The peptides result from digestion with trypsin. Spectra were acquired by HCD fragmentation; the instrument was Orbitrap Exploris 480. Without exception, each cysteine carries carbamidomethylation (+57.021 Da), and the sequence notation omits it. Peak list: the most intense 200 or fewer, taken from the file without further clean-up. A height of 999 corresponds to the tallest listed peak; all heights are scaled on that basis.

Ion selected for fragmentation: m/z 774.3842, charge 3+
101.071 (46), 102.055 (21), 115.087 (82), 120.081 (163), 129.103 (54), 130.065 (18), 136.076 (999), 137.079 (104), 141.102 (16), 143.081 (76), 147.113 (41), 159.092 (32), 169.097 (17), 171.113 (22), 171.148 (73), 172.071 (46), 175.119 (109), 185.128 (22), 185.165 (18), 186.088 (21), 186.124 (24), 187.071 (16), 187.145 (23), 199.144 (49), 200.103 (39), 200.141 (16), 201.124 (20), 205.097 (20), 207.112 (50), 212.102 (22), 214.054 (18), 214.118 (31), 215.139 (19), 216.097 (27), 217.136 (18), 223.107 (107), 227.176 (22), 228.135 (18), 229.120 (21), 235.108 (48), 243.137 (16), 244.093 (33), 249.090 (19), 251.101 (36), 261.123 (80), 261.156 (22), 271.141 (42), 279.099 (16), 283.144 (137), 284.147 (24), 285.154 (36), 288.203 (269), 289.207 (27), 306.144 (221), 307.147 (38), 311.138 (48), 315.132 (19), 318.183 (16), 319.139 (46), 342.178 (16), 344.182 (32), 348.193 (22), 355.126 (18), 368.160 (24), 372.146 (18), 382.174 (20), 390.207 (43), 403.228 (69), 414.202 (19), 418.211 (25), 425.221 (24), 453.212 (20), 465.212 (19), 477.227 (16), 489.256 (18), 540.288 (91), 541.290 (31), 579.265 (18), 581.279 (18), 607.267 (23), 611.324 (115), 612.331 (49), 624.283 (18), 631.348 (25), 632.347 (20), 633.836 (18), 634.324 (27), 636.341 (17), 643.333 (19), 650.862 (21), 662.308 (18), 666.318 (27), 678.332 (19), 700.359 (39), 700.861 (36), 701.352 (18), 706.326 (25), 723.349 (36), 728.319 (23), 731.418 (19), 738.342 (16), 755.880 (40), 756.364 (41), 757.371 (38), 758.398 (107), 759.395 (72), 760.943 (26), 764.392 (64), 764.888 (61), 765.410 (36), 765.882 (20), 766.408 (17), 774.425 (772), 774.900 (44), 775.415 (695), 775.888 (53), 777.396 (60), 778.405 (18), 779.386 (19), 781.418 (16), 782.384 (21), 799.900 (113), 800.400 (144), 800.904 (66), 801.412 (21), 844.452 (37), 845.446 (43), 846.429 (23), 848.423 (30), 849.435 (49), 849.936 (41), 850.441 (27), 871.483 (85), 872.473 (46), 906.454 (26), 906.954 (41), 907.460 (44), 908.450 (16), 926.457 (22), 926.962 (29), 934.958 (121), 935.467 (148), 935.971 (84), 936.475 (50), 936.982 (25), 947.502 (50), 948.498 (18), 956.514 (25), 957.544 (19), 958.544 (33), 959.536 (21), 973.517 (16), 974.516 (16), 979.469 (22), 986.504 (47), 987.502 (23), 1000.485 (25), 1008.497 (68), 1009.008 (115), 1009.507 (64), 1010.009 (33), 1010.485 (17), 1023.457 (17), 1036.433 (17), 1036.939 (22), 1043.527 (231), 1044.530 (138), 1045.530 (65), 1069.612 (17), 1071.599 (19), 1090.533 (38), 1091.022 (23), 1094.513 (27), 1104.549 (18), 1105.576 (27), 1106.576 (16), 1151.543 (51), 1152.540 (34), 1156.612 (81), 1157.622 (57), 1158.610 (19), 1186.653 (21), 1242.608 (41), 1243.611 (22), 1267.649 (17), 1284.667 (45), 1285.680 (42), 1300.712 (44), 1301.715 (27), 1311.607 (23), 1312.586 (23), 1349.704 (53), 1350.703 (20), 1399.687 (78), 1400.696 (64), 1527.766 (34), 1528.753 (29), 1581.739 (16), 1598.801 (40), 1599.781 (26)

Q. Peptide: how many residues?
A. It has 21 residues.

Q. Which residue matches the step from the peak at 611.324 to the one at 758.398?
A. A residue mass of 147.068, that of phenylalanine (F), matches the observed gap of 147.074.

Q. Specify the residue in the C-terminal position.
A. Arginine, R.

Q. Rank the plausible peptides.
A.
  AAYFGNVAQDQLGDIFAHDIR: confident

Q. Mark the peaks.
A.
m/z 175.119: y1
m/z 288.203: y2
m/z 403.228: y3
m/z 540.288: y4
m/z 611.324: y5
m/z 758.398: y6
m/z 871.483: y7
m/z 986.504: y8
m/z 1043.527: y9
m/z 1156.612: y10
m/z 1284.667: y11
m/z 1399.687: y12
m/z 700.359: y12 2+
m/z 1527.766: y13
m/z 764.392: y13 2+
m/z 1598.801: y14
m/z 799.900: y14 2+
m/z 849.435: y15 2+
m/z 906.454: y16 2+
m/z 934.958: y17 2+
m/z 1008.497: y18 2+
m/z 143.081: b2
m/z 306.144: b3
m/z 453.212: b4
m/z 624.283: b6
m/z 723.349: b7
m/z 1267.649: y11-NH3
m/z 633.836: y11-H2O 2+
m/z 634.324: y11-NH3 2+
m/z 926.457: y17-NH3 2+
m/z 706.326: b7-NH3
m/z 115.087: a2
m/z 425.221: a4
m/z 171.113: internal VA
m/z 172.071: internal GN
m/z 186.124: internal NV-CO
m/z 200.103: internal AQ
m/z 201.124: internal DI-CO
m/z 205.097: internal FG
m/z 207.112: internal AY-CO
m/z 214.118: internal NV
m/z 216.097: internal QD-CO
m/z 229.120: internal DI
m/z 235.108: internal AY
m/z 244.093: internal QD
m/z 271.141: internal GNV
m/z 283.144: internal YF-CO
m/z 285.154: internal NVA
m/z 311.138: internal YF
m/z 315.132: internal AQD
m/z 319.139: internal FGN
m/z 342.178: internal GNVA
m/z 368.160: internal YFG
m/z 382.174: internal AYF
m/z 418.211: internal FGNV
m/z 101.071: imm. Q
m/z 120.081: imm. F
m/z 136.076: imm. Y
m/z 137.079: imm. Y iso1
m/z 284.147: internal YF-CO iso1
m/z 289.207: y2 iso1
m/z 307.147: b3 iso1
m/z 541.290: y4 iso1
m/z 612.331: y5 iso1
m/z 700.861: y12 2+ iso1
m/z 759.395: y6 iso1
m/z 764.888: y13 2+ iso1
m/z 800.400: y14 2+ iso1
m/z 800.904: y14 2+ iso2
m/z 801.412: y14 2+ iso3
m/z 849.936: y15 2+ iso1
m/z 850.441: y15 2+ iso2
m/z 906.954: y16 2+ iso1
m/z 907.460: y16 2+ iso2
m/z 926.962: y17-NH3 2+ iso1
m/z 935.467: y17 2+ iso1
m/z 935.971: y17 2+ iso2
m/z 936.475: y17 2+ iso3
m/z 987.502: y8 iso1
m/z 1044.530: y9 iso1
m/z 1045.530: y9 iso2
m/z 1157.622: y10 iso1
m/z 1285.680: y11 iso1
m/z 1400.696: y12 iso1

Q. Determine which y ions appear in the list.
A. y1, y2, y3, y4, y5, y6, y7, y8, y9, y10, y11, y12, y13, y14, y15, y16, y17 and y18.